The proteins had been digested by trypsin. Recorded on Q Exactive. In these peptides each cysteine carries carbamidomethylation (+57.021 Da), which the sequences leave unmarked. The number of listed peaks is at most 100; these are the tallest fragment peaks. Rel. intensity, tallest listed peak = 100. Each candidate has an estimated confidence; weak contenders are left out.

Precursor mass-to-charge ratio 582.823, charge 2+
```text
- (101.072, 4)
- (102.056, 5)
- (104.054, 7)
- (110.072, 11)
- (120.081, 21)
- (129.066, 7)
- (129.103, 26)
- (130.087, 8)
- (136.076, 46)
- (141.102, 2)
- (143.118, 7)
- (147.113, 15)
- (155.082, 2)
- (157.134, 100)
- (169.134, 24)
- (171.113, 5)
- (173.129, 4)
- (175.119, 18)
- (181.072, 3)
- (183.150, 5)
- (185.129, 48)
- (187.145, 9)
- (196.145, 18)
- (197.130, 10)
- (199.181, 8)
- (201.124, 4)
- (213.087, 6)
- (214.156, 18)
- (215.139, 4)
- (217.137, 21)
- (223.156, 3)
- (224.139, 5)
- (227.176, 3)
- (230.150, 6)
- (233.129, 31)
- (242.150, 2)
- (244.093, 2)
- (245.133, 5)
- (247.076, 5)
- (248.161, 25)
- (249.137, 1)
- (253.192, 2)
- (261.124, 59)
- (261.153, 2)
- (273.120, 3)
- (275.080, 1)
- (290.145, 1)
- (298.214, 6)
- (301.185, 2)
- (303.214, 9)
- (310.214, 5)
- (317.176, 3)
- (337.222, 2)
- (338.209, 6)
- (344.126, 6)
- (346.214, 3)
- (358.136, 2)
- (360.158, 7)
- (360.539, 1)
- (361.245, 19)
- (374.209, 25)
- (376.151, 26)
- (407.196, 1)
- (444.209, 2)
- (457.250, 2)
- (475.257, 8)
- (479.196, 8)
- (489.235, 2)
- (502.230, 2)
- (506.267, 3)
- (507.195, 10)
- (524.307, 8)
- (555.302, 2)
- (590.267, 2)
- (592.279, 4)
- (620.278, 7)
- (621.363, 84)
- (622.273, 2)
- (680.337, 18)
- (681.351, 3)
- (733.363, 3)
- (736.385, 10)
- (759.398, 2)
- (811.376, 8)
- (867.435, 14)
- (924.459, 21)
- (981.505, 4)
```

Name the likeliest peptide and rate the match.
ALIMDPYITK (very strong)

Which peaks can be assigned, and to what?
157.134: a2; 621.363: y5; 261.124: int. PY; 185.129: b2; 136.076: immonium Y; 233.129: int. PY-CO; 129.103: y1-H2O; 376.151: int. DPY; 248.161: y2; 374.209: int. PYI; 217.137: int. IM-CO; 361.245: y3; 147.113: y1; 867.435: y7; 197.130: int. IT-H2O; 507.195: int. MDPY; 736.385: y6; 187.145: int. IT-CO; 130.087: y1-NH3; 524.307: y4; 199.181: int. LI-CO; 475.257: int. PYIT; 360.158: int. IMD; 104.054: immonium M; 344.126: int. MDP; 230.150: y2-H2O; 298.214: b3; 213.087: int. DP; 245.133: int. IM; 247.076: int. MD; 215.139: int. IT; 227.176: int. LI; 489.235: int. DPYI

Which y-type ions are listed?
y1, y2, y3, y4, y5, y6 and y7.